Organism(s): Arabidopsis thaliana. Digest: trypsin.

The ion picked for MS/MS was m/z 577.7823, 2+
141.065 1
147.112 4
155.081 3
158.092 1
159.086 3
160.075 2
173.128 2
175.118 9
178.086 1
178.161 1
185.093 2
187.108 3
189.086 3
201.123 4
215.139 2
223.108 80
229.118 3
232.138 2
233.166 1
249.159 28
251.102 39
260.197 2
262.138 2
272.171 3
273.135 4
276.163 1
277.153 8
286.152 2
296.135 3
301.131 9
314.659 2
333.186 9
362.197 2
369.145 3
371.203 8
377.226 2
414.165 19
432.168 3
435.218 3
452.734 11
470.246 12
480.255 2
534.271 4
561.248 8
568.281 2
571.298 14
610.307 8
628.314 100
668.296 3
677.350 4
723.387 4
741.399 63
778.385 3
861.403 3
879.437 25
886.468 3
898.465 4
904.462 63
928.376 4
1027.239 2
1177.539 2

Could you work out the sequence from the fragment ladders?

The precursor appears at m/z 577.7823 with charge 2+; its neutral mass is 1153.550 Da.

y series read C-terminus first; origin at water plus a proton (19.018):
y1 175.118: +156.100 = R
y2 232.138: +57.020 = G
y3 333.186: +101.048 = T
y4 470.246: +137.060 = H
y5 571.298: +101.052 = T
y6 628.314: +57.016 = G
y7 741.399: +113.085 = L/I
y8 904.462: +163.063 = Y
Final y -> MH+: 250.10 = possibly C + F, or S + Y

b ions in order from the N-terminus, measured from a proton (1.007):
b2 251.102: +250.095 = possibly C + F, or S + Y
b3 414.165: +163.063 = Y

Result: <250.095>YLGTHTGR, incomplete where a mass is shown. I and L are not distinguished.

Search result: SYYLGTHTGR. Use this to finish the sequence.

250.095 Da is SY, whose residues add up to 250.095.
Calculated mass 1153.552 Da; observed 1153.550 Da.

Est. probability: 99%
Interpreted peaks: 175.118 is y1+ +R; 232.138 is y2+ +G; 333.186 is y3+ +T; 470.246 is y4+ +H; 571.298 is y5+ +T; 286.152 is y5++; 628.314 is y6+ +G; 314.659 is y6++; 741.399 is y7+ +L; 371.203 is y7++; 904.462 is y8+ +Y; 452.734 is y8++; 534.271 is y9++ +Y; 251.102 is b2+ +SY; 414.165 is b3+ +Y; 158.092 is y1-NH3+; 610.307 is y6-H2O+; 723.387 is y7-H2O+; 362.197 is y7-H2O++; 223.108 is a2+; 249.159 is int. YL-CO; 277.153 is int. YL; 296.135 is int. GTH